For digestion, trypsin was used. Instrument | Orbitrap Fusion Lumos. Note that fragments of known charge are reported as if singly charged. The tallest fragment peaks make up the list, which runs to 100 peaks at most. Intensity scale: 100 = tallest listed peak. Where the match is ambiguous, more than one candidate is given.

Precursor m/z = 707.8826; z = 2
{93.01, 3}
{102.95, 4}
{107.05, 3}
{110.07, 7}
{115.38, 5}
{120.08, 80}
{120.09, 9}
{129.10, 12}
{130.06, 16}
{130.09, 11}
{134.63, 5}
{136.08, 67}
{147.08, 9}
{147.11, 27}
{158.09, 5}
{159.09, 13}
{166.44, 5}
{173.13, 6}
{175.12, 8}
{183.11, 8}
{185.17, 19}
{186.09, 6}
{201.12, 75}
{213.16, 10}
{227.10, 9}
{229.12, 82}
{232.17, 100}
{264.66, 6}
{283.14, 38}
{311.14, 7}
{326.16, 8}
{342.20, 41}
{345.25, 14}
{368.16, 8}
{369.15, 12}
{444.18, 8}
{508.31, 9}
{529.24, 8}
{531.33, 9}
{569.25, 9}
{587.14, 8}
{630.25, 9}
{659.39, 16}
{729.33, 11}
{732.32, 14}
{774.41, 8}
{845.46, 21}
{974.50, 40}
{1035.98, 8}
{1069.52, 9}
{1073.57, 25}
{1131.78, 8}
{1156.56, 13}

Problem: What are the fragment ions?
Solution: y1-H2O at 129.10 | y1-NH3 at 130.09 | y1 at 147.11 | W immonium at 159.09 | a2 at 201.12 | b2 at 229.12 | b3 at 342.20 | y3 at 345.25 | y4 at 531.33 | y6 at 659.39 | y7 at 774.41 | y8 at 845.46 | y9 at 974.50 | y10 at 1073.57

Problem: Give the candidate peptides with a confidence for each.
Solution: DILVEADGAWVVK - 99%

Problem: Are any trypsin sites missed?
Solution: No.

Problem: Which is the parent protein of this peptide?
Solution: Serine/threonine-protein kinase 38-like (STK38L, Q9Y2H1), residues 140 to 152.

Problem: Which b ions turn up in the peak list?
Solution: b2 and b3.

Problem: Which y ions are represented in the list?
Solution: y1, y3, y4, y6, y7, y8, y9 and y10.